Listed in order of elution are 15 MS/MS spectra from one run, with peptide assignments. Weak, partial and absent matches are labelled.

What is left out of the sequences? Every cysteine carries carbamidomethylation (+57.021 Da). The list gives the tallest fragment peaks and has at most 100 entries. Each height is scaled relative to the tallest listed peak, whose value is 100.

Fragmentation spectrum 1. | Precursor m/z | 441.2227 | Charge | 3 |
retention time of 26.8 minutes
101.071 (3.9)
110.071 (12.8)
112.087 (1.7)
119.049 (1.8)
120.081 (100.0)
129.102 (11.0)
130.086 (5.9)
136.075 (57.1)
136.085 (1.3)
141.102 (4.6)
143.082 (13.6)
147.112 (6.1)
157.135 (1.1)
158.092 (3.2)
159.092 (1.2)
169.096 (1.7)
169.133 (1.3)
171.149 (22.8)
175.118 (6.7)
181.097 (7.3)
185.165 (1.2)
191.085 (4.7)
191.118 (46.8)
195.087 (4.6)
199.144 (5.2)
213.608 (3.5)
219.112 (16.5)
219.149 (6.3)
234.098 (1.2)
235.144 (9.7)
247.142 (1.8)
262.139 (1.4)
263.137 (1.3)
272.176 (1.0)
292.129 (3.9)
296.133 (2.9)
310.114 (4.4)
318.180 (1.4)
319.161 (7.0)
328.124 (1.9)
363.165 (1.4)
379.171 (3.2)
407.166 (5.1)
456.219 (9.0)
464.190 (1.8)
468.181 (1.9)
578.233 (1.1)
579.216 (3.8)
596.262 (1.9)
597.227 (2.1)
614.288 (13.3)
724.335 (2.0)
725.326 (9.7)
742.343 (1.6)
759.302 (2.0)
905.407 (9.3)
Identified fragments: {"immonium Q": 101.07, "immonium H": 110.07, "immonium F": 120.08, "y1-18": 129.10, "y1-17": 130.09, "immonium Y": 136.08, "y1": 147.11, "internal VV-28": 171.15, "a2": 191.12, "internal HG": 195.09, "internal VV": 199.14, "b2": 219.11, "internal FV-28": 219.15, "internal VY-28": 235.14, "internal FV": 247.14, "y2": 262.14, "internal VY": 263.14, "internal YQ": 292.13, "internal GTH": 296.13, "internal HGD": 310.11, "b3": 318.18, "y3": 319.16, "y7-17^2+": 363.17, "y4": 456.22, "y6": 614.29, "y7-18": 724.34, "y7-17": 725.33, "y7": 742.34, "y8": 905.41}
Interpretation: AFVVYQGTHGDK
Estimated probability: 0.99
Other possibilities: none found
Intensity explained: 82%
Observed mass: 1320.646 Da

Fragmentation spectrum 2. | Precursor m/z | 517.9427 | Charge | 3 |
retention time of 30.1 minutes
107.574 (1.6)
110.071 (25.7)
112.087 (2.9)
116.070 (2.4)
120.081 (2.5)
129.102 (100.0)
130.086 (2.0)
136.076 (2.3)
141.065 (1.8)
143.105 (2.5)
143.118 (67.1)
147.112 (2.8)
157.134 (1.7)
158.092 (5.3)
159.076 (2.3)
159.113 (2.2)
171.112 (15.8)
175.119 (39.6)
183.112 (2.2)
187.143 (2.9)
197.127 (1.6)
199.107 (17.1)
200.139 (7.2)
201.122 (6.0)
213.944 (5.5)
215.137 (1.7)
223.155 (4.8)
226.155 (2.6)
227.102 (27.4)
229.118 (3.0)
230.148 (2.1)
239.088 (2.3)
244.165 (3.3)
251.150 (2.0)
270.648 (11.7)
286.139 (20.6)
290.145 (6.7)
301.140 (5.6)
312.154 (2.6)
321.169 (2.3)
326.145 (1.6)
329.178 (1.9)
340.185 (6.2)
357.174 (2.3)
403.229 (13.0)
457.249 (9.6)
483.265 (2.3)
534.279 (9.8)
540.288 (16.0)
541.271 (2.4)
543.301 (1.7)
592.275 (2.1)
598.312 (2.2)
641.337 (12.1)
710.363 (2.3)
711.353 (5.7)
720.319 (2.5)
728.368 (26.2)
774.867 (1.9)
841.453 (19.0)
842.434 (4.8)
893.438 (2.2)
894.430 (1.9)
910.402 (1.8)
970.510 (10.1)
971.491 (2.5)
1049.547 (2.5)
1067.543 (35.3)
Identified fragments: none made
Interpretation: unassigned
Observed mass: 1550.806 Da

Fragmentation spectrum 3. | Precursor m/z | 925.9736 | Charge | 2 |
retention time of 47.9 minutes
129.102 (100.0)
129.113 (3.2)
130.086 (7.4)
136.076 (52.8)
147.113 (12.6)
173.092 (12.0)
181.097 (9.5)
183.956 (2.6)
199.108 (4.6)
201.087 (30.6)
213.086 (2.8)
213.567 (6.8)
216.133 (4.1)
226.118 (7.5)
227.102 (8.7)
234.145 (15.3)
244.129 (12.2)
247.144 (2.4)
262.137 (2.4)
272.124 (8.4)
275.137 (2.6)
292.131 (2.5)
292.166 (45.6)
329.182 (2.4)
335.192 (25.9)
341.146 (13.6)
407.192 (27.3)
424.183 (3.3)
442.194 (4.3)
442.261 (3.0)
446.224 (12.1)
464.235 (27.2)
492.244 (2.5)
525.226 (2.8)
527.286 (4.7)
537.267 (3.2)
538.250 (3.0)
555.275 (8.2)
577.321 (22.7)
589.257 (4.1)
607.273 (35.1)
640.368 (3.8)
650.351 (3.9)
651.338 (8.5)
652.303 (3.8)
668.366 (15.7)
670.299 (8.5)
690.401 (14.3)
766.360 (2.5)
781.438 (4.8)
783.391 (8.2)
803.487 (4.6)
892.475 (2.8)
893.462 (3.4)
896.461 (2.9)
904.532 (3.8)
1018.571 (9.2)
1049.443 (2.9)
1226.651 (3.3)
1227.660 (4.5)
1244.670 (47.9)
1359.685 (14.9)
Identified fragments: none made
Interpretation: unassigned
Observed mass: 1849.933 Da

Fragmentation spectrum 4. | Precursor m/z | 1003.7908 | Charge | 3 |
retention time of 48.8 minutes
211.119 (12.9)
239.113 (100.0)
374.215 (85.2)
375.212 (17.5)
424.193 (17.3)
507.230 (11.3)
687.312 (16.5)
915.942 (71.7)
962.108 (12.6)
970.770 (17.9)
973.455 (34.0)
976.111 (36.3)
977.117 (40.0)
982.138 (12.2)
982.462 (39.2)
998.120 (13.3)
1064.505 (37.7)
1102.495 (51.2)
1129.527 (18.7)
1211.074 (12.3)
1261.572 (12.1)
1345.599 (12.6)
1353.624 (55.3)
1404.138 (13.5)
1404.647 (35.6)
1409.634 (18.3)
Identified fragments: {"a2": 211.12, "b2": 239.11, "y3": 374.22, "b4": 424.19, "b5-18": 507.23, "y11^2+": 687.31, "y15^2+": 915.94, "y16^2+": 973.46, "y9": 1102.50}
Interpretation: HTGQTYEMIDKTLDRDYFMTADQAR selected as M+3
Estimated probability: 0.85
Other possibilities: none found
Intensity explained: 50%
Observed mass: 3008.351 Da (M+3 peak)

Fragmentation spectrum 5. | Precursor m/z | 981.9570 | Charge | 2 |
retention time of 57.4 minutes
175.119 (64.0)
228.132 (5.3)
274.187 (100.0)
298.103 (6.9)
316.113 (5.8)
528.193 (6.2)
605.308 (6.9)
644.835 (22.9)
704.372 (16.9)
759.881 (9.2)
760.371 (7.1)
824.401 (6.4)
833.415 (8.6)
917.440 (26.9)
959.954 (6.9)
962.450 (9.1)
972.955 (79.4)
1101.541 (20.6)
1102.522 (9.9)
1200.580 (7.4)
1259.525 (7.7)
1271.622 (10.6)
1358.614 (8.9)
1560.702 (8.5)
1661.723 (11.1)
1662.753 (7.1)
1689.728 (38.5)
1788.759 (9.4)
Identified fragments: none made
Interpretation: no confident match
Observed mass: 1961.899 Da

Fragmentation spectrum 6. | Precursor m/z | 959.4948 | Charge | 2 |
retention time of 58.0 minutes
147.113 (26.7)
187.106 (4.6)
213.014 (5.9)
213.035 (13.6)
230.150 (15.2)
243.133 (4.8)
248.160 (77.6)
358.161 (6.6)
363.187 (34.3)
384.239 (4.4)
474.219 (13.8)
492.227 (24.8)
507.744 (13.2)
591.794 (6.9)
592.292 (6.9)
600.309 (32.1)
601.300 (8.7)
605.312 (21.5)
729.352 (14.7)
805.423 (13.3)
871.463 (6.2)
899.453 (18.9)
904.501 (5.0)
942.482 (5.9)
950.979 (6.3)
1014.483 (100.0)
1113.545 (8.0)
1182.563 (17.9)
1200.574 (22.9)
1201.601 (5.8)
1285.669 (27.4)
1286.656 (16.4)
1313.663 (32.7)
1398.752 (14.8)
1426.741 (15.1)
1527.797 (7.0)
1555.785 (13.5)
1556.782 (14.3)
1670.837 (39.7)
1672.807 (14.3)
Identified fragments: none made
Interpretation: none found
Observed mass: 1916.975 Da

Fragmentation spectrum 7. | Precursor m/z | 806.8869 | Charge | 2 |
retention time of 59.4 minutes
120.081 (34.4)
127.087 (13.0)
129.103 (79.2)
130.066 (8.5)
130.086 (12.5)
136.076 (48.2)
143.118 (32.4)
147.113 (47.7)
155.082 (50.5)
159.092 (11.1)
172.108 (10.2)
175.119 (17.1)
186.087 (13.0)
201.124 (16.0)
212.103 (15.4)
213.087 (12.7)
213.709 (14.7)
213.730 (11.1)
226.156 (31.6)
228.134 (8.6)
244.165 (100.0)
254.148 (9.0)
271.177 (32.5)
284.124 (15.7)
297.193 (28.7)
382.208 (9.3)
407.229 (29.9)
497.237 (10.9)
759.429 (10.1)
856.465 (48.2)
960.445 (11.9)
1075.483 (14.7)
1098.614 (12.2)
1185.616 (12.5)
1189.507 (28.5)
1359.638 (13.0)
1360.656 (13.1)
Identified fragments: {"internal GP-28": 127.09, "a2": 129.10, "y1-17": 130.09, "immonium Y": 136.08, "y1": 147.11, "internal GP": 155.08, "immonium W": 159.09, "internal GPG": 212.10, "a3": 226.16, "internal LN": 228.13, "y2": 244.17, "b3": 254.15, "internal PGLN": 382.21, "y3": 407.23, "internal PGLND": 497.24, "y7": 960.45, "y8": 1075.48, "y9": 1189.51, "y11": 1359.64}
Interpretation: VGPGLNDSYW(+15.99)TYPK
Estimated probability: 0.70
Other possibilities: none found
Observed mass: 1611.759 Da

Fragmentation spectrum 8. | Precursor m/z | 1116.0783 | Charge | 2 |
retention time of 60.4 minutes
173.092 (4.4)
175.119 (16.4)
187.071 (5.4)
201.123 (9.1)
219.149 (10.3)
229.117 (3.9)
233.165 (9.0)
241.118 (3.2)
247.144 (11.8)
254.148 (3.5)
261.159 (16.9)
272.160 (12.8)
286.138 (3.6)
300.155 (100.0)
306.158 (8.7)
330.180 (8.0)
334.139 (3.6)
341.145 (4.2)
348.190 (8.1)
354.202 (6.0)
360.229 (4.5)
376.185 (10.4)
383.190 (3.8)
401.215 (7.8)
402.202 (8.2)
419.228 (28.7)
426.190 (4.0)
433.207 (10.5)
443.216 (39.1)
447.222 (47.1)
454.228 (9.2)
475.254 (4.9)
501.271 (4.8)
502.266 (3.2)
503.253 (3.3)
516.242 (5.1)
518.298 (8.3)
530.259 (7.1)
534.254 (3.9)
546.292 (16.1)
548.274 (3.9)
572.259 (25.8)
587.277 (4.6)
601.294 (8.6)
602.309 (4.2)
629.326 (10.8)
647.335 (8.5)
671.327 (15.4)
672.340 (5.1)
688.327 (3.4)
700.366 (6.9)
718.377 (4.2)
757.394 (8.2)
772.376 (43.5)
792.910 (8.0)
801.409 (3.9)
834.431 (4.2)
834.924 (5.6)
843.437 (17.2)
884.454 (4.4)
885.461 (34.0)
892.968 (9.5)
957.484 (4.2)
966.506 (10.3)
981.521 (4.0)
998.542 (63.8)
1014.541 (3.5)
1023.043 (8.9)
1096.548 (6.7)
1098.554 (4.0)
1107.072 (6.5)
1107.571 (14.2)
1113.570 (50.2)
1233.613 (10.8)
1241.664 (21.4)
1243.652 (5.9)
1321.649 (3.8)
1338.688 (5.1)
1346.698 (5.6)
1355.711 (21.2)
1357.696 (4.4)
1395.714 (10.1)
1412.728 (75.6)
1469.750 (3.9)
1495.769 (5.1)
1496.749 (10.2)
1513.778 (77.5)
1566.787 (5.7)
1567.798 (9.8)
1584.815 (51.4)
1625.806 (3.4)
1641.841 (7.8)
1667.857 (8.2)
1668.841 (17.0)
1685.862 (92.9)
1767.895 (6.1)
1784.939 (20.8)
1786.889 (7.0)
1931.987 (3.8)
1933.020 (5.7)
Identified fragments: none made
Interpretation: no peptide assigned
Observed mass: 2230.142 Da

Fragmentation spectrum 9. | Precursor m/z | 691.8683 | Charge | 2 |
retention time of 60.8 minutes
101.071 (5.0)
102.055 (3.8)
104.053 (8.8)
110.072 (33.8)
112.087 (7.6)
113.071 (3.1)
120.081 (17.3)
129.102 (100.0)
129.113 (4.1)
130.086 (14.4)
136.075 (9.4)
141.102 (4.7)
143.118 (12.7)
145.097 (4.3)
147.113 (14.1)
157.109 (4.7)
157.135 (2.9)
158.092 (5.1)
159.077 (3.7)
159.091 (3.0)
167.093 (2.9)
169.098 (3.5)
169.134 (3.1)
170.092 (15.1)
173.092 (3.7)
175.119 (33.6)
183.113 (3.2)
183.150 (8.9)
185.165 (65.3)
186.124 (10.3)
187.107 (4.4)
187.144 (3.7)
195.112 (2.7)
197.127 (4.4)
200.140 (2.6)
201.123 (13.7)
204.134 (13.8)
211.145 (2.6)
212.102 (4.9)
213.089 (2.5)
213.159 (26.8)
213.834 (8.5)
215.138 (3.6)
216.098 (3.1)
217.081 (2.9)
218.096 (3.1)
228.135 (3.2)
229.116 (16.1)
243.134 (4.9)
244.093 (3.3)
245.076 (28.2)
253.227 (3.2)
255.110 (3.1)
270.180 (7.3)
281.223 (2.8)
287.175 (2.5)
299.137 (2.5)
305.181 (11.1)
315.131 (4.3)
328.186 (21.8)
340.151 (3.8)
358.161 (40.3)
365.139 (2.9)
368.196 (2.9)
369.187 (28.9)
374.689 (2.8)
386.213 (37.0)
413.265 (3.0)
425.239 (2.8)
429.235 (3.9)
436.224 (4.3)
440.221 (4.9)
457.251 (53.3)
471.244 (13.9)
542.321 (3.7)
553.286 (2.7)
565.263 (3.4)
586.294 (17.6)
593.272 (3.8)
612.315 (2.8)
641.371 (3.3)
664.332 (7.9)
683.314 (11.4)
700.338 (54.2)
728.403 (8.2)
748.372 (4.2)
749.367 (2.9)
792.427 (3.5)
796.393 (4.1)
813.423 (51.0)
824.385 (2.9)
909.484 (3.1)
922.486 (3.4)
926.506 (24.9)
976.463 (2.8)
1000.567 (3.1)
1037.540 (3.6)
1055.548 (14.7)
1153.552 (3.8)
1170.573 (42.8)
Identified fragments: {"immonium E": 102.06, "immonium R-17": 112.09, "immonium R": 129.11, "internal AP-28": 141.10, "y1-18": 157.11, "y1-17": 158.09, "internal AP": 169.10, "y1": 175.12, "a2": 185.17, "internal LN-28": 200.14, "internal LD-28": 201.12, "internal PN": 212.10, "b2": 213.16, "internal E(+14.02)V-28": 215.14, "internal NE-28": 216.10, "internal LN": 228.14, "internal LD": 229.12, "internal E(+14.02)V": 243.13, "internal NE": 244.09, "internal NEA": 315.13, "b3": 328.19, "internal DE(+14.02)V-18": 340.15, "internal DE(+14.02)V": 358.16, "y3-17": 369.19, "y3": 386.21, "y4-17": 440.22, "y4": 457.25, "b4": 471.24, "y5": 586.29, "y6-17": 683.31, "y6": 700.34, "y7-17": 796.39, "y7": 813.42, "y9-18": 1037.54, "y9": 1055.55, "y10-17": 1153.55, "y10": 1170.57}
Interpretation: VLDE(+14.02)VLNEAPNR
Estimated probability: 0.80
Other possibilities: none found
Observed mass: 1381.722 Da

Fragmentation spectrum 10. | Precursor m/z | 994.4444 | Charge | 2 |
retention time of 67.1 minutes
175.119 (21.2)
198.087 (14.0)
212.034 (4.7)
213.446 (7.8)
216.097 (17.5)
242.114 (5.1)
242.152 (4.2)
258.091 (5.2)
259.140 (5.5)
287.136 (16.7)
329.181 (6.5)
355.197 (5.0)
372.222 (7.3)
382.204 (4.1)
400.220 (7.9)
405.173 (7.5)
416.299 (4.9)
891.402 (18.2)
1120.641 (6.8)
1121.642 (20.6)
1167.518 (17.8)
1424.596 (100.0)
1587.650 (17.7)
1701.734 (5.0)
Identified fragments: {"y1": 175.12, "b3-18": 198.09, "b3": 216.10, "internal GAL": 242.15, "internal PC": 258.09, "a4": 259.14, "b4": 287.14, "internal SGAL": 329.18, "a5": 372.22, "b5-18": 382.20, "b5": 400.22, "y7": 891.40, "y9": 1167.52, "y11": 1424.60, "y12": 1587.65}
Interpretation: ASGALYPCFETEEELDR selected as M+1
Estimated probability: 0.90
Other possibilities: none found
Intensity explained: 80%
Observed mass: 1986.874 Da (M+1 peak)

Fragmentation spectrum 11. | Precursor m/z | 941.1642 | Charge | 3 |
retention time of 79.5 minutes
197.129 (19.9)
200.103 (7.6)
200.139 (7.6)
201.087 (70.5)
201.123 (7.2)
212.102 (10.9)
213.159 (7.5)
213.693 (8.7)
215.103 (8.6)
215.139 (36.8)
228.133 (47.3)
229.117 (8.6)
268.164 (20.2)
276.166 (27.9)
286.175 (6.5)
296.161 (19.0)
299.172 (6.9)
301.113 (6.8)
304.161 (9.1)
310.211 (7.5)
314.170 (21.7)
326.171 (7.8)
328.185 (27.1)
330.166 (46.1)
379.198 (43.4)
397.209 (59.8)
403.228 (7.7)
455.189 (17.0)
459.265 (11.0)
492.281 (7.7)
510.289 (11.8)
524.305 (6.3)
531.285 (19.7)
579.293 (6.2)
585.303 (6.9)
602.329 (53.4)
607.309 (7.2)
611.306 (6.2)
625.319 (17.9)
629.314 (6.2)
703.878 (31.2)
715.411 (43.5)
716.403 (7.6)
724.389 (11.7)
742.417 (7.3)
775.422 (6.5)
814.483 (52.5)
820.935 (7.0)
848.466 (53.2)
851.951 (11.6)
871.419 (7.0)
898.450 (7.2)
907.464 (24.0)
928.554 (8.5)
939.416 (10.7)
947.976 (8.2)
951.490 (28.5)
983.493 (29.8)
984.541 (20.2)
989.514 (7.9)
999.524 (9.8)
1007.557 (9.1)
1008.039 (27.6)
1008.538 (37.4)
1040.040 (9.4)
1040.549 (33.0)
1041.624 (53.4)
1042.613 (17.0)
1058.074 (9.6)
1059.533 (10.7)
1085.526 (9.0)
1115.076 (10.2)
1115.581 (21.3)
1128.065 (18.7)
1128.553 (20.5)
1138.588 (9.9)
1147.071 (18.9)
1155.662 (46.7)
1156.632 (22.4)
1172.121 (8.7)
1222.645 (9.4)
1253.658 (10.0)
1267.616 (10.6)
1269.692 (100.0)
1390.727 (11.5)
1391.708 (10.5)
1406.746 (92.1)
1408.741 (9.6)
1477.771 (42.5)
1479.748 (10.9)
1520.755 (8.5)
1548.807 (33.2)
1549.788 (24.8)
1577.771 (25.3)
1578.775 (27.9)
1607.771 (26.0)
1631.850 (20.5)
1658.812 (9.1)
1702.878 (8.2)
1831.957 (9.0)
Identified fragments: {"internal LT-18": 197.13, "internal AQ": 200.10, "internal QV-28": 200.14, "b2": 201.09, "internal LD-28": 201.12, "internal VL": 213.16, "internal DV": 215.10, "internal LT": 215.14, "internal QV": 228.13, "internal LD": 229.12, "a3": 286.18, "b3-18": 296.16, "internal AQV": 299.17, "y2": 304.16, "b3": 314.17, "internal LDV": 328.19, "internal TLD": 330.17, "b4-18": 397.21, "y3": 403.23, "b5-18": 510.29, "y4": 531.29, "y5-17": 585.30, "y5": 602.33, "b6-18": 625.32, "y13^2+": 703.88, "y6": 715.41, "b7-18": 724.39, "y7": 814.48, "y18^2+": 947.98, "y19^2+": 983.49, "y20-64^2+": 1008.04, "y20-64^2+ isotope": 1008.54, "y20^2+": 1040.04, "y20^2+ isotope": 1040.55, "y10": 1041.62, "y22-17^2+": 1138.59, "y22^2+": 1147.07, "y11": 1155.66, "y12": 1269.69, "y13": 1406.75, "y14": 1477.77, "y15": 1548.81, "y16-64": 1631.85}
Interpretation: EALTLDVLAQAM(+15.99)AAHNNGGIVIAQVER selected as M+1
Estimated probability: 0.99
Other possibilities: none found
Intensity explained: 61%
Observed mass: 2820.471 Da (M+1 peak)

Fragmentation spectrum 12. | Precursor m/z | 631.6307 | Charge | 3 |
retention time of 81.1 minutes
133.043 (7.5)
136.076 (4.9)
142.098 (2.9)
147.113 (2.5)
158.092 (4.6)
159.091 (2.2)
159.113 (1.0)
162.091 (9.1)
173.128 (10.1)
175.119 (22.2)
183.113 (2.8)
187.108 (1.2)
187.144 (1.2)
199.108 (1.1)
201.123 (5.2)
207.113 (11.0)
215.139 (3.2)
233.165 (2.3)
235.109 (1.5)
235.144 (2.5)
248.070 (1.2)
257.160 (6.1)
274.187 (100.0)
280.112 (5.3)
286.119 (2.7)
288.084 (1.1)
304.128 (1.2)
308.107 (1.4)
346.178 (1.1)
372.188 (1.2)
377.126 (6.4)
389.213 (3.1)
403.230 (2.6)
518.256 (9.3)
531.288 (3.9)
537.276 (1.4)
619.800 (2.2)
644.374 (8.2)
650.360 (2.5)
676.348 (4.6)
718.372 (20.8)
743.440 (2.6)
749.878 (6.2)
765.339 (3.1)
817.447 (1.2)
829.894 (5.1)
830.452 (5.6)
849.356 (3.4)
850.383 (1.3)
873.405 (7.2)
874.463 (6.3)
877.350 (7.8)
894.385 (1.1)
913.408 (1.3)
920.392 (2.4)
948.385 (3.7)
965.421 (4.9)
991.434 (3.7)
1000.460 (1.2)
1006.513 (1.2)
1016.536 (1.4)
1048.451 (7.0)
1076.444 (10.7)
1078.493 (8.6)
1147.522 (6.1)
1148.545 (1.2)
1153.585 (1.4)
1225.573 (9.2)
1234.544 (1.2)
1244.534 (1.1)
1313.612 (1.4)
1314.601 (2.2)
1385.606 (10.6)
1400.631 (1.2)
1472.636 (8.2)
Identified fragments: {"immonium C(cam)": 133.04, "y1-17": 158.09, "internal VS-28": 159.11, "internal SI-28": 173.13, "y1": 175.12, "internal SI-18": 183.11, "internal VS": 187.11, "internal SI": 201.12, "a2": 207.11, "b2": 235.11, "internal SC": 248.07, "y2-17": 257.16, "y2": 274.19, "internal CF-28": 280.11, "internal CF": 308.11, "y3-17": 372.19, "b3-18": 377.13, "y3": 389.21, "y4": 518.26, "y12^2+": 619.80, "y13^2+": 676.35, "y6": 718.37, "y14^2+": 749.88, "y7": 817.45, "y15^2+": 829.89, "a7": 849.36, "y16^2+": 873.41, "y8": 874.46, "b7": 877.35, "a8": 920.39, "b8": 948.39, "y10": 1016.54, "a10": 1048.45, "b10": 1076.44, "b12-18": 1244.53}
Interpretation: FSCFLAEAAGVSIEDVR plus a sodium ion in place of a proton (+21.982 Da), site not determined
Estimated probability: 0.90
Other possibilities: none found
Observed mass: 1891.870 Da

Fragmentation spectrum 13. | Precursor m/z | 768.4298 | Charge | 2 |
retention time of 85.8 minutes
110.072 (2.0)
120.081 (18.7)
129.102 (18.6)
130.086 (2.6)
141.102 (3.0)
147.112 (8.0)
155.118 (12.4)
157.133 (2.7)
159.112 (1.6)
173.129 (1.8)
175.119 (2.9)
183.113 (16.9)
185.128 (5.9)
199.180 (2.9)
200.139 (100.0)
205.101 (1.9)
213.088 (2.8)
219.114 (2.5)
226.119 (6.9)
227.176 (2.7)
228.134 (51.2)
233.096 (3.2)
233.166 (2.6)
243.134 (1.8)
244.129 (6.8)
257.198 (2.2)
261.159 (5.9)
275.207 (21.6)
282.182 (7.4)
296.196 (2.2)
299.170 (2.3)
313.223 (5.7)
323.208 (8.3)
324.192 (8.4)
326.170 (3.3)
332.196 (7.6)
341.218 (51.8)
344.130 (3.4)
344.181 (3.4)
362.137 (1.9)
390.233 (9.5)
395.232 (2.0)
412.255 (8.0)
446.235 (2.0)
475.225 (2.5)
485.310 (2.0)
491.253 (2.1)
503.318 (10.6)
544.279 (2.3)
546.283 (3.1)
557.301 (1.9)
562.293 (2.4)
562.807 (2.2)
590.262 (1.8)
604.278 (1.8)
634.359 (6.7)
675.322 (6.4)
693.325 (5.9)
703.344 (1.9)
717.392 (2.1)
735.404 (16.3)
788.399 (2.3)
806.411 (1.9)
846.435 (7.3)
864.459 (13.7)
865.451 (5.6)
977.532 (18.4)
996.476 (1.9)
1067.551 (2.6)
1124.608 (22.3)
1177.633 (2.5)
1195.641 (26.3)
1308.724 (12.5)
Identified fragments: none made
Interpretation: unassigned
Observed mass: 1534.845 Da

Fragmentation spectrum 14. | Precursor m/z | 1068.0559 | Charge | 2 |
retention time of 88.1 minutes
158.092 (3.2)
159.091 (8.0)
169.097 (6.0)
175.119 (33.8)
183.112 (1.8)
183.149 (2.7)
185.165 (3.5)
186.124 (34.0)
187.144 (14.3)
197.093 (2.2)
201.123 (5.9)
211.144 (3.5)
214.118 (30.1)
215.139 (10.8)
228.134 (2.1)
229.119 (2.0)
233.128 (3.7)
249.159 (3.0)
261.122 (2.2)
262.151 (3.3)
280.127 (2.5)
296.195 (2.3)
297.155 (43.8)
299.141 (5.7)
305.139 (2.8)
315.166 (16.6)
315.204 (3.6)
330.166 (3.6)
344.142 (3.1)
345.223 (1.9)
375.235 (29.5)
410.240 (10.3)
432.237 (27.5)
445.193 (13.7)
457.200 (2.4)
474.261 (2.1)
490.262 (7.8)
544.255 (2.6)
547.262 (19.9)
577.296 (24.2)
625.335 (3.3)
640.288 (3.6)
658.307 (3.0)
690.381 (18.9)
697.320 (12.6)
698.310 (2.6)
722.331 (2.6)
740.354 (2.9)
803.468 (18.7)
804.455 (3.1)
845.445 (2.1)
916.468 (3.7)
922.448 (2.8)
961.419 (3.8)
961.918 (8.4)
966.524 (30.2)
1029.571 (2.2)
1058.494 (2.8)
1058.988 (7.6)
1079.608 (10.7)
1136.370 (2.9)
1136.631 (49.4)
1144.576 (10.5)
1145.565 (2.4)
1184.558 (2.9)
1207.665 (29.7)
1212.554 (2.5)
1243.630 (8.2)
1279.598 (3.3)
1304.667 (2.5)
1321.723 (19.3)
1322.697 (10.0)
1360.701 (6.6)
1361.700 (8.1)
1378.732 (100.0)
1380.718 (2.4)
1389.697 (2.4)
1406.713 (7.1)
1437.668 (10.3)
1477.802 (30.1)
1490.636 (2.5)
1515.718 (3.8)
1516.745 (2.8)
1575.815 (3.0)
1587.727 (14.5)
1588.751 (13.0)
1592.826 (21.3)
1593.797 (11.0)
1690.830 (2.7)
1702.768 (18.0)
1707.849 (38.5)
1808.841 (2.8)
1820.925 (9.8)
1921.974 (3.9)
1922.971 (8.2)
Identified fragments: none made
Interpretation: no confident match
Observed mass: 2134.097 Da

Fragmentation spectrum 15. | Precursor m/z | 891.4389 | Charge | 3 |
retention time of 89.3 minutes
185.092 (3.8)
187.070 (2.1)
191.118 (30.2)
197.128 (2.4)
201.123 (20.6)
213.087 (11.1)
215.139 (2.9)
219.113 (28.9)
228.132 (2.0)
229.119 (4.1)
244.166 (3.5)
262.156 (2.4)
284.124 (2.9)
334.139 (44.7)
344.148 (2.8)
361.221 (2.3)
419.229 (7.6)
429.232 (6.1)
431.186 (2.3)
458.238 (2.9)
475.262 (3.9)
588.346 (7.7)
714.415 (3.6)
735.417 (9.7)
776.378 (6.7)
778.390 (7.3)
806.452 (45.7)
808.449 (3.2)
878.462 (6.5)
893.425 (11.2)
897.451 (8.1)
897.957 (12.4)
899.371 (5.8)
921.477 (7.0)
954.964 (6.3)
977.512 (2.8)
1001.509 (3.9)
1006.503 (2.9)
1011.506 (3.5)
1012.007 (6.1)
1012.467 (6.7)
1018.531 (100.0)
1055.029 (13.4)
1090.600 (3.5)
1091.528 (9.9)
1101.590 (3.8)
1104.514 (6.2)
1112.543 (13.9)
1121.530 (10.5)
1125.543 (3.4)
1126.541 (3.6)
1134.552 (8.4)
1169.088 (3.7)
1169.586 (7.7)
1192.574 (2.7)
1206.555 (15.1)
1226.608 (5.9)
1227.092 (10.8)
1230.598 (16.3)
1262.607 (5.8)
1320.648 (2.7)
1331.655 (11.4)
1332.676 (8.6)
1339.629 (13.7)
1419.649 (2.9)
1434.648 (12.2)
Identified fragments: {"a2": 191.12, "b2": 219.11, "internal ADP": 284.12, "b3": 334.14, "y3": 361.22, "internal SIDL": 429.23, "y4-17": 458.24, "y4": 475.26, "y5": 588.35, "y6": 735.42, "y7": 806.45, "y16-18^2+": 878.46, "b8": 899.37, "b9": 1012.47, "b10": 1125.54, "b10 isotope": 1126.54}
Interpretation: FADLDSIDLLIDTADPEAFINSVR with a sodium ion in place of a proton (+21.982 Da) (unlocalised)
Estimated probability: 0.40
Other possibilities: none found
Observed mass: 2671.295 Da

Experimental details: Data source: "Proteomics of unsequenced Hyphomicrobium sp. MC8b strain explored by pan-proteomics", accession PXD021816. The sample was taken from Hyphomicrobium sp. MC8b. Recorded for this sample: strain: MC8b; material: cells; medium: mineral minimal medium; time: exponential phase; genome: PRJEB40967. The sample was digested using trypsin. MS instrument: Q Exactive HF.